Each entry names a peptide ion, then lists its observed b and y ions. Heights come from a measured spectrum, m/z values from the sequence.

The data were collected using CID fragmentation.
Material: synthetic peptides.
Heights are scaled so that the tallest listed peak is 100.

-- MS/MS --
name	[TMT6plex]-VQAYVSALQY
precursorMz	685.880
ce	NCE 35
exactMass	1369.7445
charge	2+
310.140  30 y2, 423.224  12 y3, 457.297  6 b2, 494.261  3 y4, 528.334  9 b3, 581.293  30 y5, 691.398  12 b4, 790.466  67 b5
877.498  18 b6, 948.535  100 b7, 1061.619  97 b8

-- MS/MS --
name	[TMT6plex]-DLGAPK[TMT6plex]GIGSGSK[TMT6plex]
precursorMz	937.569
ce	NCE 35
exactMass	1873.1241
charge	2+
345.197  8 b1, 376.276  3 y1, 458.281  4 b2, 463.308  2 y2, 515.303  11 b3, 520.329  3 y3, 549.340  1 b7 2+, 586.340  17 b4
605.882  1 b8 2+, 607.361  2 y4, 644.903  30 y9 2+, 664.383  14 y5, 680.422  5 y10 2+, 683.393  1 b5, 708.932  8 y11 2+, 749.935  2 b12 2+
765.474  100 y12 2+, 777.467  2 y6, 834.488  14 y7, 1040.651  9 b6, 1097.672  3 b7, 1191.746  2 y8, 1210.756  8 b8, 1267.777  2 b9
1288.799  32 y9, 1354.809  1 b10, 1359.836  3 y10, 1411.831  2 b11, 1416.858  9 y11, 1498.863  2 b12, 1529.942  9 y12

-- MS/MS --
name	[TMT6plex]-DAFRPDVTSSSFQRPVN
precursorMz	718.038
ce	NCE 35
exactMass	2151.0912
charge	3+
329.182  2 y3, 345.197  9 b1, 360.206  8 b4 2+, 416.234  4 b2, 466.245  100 b6 2+, 485.283  1 y4, 515.780  7 b7 2+, 563.303  5 b3
566.303  3 b8 2+, 609.819  5 b9 2+, 613.342  2 y5, 653.335  5 b10 2+, 668.828  3 y12 2+, 696.852  17 b11 2+, 760.410  3 y6, 770.386  7 b12 2+
834.415  13 b13 2+, 847.442  4 y7, 904.458  30 y16 2+, 912.466  5 b14 2+, 931.484  1 b6, 934.474  3 y8, 1021.506  4 y9, 1122.554  5 y10
1221.622  13 y11, 1433.702  2 y13

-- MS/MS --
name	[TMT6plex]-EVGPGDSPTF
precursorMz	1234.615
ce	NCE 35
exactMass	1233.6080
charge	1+
359.213  8 b1, 458.281  13 b2, 515.303  10 b3, 612.355  2 b4, 669.377  3 b5, 720.320  8 y7, 777.341  8 y8, 784.404  100 b6
871.436  19 b7, 876.410  3 y9, 1069.536  3 b9

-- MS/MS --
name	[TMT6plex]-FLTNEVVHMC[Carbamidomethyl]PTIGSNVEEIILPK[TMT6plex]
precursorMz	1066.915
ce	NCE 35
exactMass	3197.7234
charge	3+
376.276  28 y1, 377.239  8 b1, 473.328  98 y2, 490.323  2 b2, 535.837  1 y7 2+, 585.329  21 b8 2+, 586.413  20 y3, 650.850  9 b9 2+
685.908  5 y10 2+, 699.497  30 y4, 705.413  5 b4, 730.865  36 b10 2+, 812.581  21 y5, 821.485  7 y13 2+, 829.915  7 b12 2+, 834.456  16 b5
870.011  6 y14 2+, 886.457  12 b13 2+, 914.968  8 b14 2+, 933.524  29 b6, 941.623  19 y6, 950.027  24 y15 2+, 958.484  2 b15 2+, 1015.505  31 b16 2+
1032.593  47 b7, 1070.666  3 y7, 1084.076  6 y17 2+, 1129.561  14 b18 2+, 1133.610  7 y18 2+, 1169.734  22 y8, 1194.082  63 b19 2+, 1250.624  90 b20 2+
1283.777  10 y9, 1300.692  12 b9, 1304.688  2 y21 2+, 1307.166  100 b21 2+, 1355.211  7 y22 2+, 1363.708  83 b22 2+, 1370.809  8 y10, 1412.235  3 b23 2+
1427.831  28 y11, 1460.723  12 b10, 1540.915  5 y12, 1658.823  1 b12, 1739.015  8 y14, 1771.907  3 b13, 1828.929  1 b14, 1899.046  1 y15

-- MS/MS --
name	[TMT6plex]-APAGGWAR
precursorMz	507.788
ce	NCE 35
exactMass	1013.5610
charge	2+
175.119  11 y1, 246.156  2 y2, 273.643  24 y5 2+, 301.207  39 b1, 357.688  3 y7 2+, 398.260  3 b2, 432.235  2 y3, 469.297  9 b3
489.257  11 y4, 526.319  5 b4, 546.278  4 y5, 583.340  22 b5, 617.315  3 y6, 714.368  100 y7, 769.419  21 b6, 840.457  19 b7

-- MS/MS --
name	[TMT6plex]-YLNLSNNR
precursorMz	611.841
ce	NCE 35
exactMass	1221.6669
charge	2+
175.119  5 y1, 289.162  4 y2, 393.234  56 b1, 403.205  6 y3, 415.728  1 y7 2+, 490.237  19 y4, 506.318  44 b2, 603.321  100 y5
620.361  47 b3, 717.364  39 y6, 733.445  59 b4, 820.477  35 b5, 830.448  62 y7, 934.520  27 b6, 1048.562  37 b7

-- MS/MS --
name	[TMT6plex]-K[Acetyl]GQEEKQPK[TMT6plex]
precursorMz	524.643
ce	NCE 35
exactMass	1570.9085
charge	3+
188.642  1 y1 2+, 237.168  2 y2 2+, 293.182  3 b3 2+, 301.197  2 y3 2+, 357.703  3 b4 2+, 365.245  8 y4 2+, 376.276  27 y1, 400.276  5 b1
422.224  3 b5 2+, 429.766  14 y5 2+, 457.297  4 b2, 473.328  100 y2, 486.272  9 b6 2+, 494.287  22 y6 2+, 550.301  48 b7 2+, 558.317  1 y7 2+
585.356  10 b3, 586.827  5 y8 2+, 598.827  2 b8 2+, 601.387  17 y3, 714.398  19 b4, 729.482  2 y4, 843.441  24 b5, 858.525  1 y5
971.536  23 b6

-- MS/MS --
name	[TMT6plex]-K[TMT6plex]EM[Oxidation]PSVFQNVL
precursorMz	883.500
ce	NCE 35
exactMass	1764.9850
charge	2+
524.299  2 b5 2+, 573.833  6 b6 2+, 587.428  4 b1, 620.340  1 y5, 647.367  7 b7 2+, 711.397  19 b8 2+, 716.471  9 b2, 768.418  81 b9 2+
817.952  100 b10 2+, 863.506  7 b3, 903.493  3 y8, 1047.591  2 b5, 1050.529  2 y9, 1146.659  10 b6, 1293.728  7 b7, 1421.786  3 b8

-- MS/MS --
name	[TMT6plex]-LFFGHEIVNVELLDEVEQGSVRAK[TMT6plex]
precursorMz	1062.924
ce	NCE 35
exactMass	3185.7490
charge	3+
343.254  19 b1, 376.276  16 y1, 416.239  6 b5 2+, 423.772  1 y6 2+, 447.313  15 y2, 480.761  48 b6 2+, 487.801  31 y7 2+, 490.323  33 b2
537.303  32 b7 2+, 552.322  9 y8 2+, 586.837  22 b8 2+, 601.856  23 y9 2+, 603.414  14 y3, 637.391  25 b3, 643.858  31 b9 2+, 666.378  98 y10 2+
693.393  46 b10 2+, 694.413  35 b4, 702.482  7 y4, 723.891  12 y11 2+, 757.914  72 b11 2+, 780.433  15 y12 2+, 789.514  14 y5, 814.456  42 b12 2+
831.471  30 b5, 836.975  30 y13 2+, 846.536  31 y6, 870.998  7 b13 2+, 901.497  19 y14 2+, 928.511  26 b14 2+, 951.031  15 y15 2+, 960.514  54 b6
974.594  33 y7, 993.033  22 b15 2+, 1008.052  43 y16 2+, 1042.567  16 b16 2+, 1073.598  27 b7, 1103.637  47 y8, 1107.088  14 b17 2+, 1114.128  49 y18 2+
1171.118  6 b18 2+, 1172.667  38 b8, 1178.650  32 y19 2+, 1199.628  7 b19 2+, 1202.705  23 y9, 1247.179  41 y20 2+, 1275.690  35 y21 2+, 1286.709  17 b9
1292.678  5 b21 2+, 1331.748  36 y10, 1349.224  75 y22 2+, 1370.729  36 b22 2+, 1385.778  20 b10, 1406.248  22 b23 2+, 1422.758  100 y23 2+, 1446.775  46 y11
1514.820  96 b11, 1559.859  26 y12, 1627.905  10 b12, 1672.943  14 y13, 1740.989  9 b13, 1801.986  16 y14, 1856.016  41 b14, 1901.054  7 y15
1985.058  5 b15